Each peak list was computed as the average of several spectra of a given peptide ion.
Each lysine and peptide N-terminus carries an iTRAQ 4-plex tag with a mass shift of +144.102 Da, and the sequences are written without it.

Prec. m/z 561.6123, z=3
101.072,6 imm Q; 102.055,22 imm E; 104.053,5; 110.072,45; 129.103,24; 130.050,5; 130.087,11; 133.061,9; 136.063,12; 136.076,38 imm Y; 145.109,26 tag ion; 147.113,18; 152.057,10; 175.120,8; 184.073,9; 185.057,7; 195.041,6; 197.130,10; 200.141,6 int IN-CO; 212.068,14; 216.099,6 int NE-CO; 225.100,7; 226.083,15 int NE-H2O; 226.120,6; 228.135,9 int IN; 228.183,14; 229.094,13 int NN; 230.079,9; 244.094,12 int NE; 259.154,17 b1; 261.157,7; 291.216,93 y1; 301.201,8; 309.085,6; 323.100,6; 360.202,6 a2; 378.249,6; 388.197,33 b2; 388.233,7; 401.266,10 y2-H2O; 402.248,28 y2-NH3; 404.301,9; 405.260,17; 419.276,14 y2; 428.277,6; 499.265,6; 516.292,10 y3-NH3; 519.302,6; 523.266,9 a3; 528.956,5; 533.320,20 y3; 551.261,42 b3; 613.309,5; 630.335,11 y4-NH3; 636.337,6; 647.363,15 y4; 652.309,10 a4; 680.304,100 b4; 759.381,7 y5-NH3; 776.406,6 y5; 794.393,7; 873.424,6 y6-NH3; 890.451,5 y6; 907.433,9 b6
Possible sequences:
  NEYEINENNQK (prob. 99%)
Mods: only the fixed ones; Molecular formula: C65[13C]6H111N19[15N]2O26; Calculated monoisotopic mass: 1681.8151 Da; Share of listed intensity explained: 64%; Stretches of unproven order: none

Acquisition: This one is from Plasmodium falciparum. MS/MS fragmentation: HCD.